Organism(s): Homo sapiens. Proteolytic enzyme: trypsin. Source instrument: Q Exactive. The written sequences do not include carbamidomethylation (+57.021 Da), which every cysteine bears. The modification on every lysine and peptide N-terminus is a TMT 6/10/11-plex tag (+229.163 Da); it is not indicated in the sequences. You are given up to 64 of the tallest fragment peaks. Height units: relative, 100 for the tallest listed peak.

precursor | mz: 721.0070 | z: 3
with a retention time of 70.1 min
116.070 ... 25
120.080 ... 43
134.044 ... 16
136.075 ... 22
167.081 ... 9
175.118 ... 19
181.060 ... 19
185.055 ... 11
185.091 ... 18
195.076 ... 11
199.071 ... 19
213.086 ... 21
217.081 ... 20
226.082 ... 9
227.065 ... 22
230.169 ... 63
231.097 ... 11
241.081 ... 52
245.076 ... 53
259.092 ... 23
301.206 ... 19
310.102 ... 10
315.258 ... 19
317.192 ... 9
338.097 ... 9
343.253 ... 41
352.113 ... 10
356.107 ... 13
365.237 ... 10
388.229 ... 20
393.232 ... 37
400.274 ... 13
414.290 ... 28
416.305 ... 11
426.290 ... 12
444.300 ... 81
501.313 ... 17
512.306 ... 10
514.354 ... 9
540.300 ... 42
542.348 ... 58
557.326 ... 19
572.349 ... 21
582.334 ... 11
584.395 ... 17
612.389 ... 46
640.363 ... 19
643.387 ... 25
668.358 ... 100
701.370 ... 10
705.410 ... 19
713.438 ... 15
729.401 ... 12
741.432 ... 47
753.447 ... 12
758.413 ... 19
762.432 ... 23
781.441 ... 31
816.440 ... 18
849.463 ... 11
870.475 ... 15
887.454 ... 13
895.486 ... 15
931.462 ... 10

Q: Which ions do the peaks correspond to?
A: 175.118 is y1 +R | 317.192 is y3 +AA | 388.229 is y4 +A | 501.313 is y5 +L | 572.349 is y6 +A | 643.387 is y7 +A | 758.413 is y8 +D | 887.454 is y9 +E | 301.206 is b1 +A | 414.290 is b2 +L | 542.348 is b3 +Q | 705.410 is b4 +Y | 762.432 is b5 +G | 849.463 is b6 +S | 514.354 is a3 | 136.075 is Y immonium | 230.169 is intact tag

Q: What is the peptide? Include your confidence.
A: ALQYGSES[Phospho]EEDAALAAAR
Confidence: 85%
Runners-up: ALQYGS[Phospho]ESEEDAALAAAR, 10%

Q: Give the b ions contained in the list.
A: b1, b2, b3, b4, b5 and b6.

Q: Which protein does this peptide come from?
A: Protein polybromo-1 (PBRM1, Q86U86), residues 348 to 365.

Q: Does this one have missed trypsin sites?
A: None.

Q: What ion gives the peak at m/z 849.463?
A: At m/z 849.463 the ion is b6, which denotes the first 6 residues (ALQYGS), charge 1+.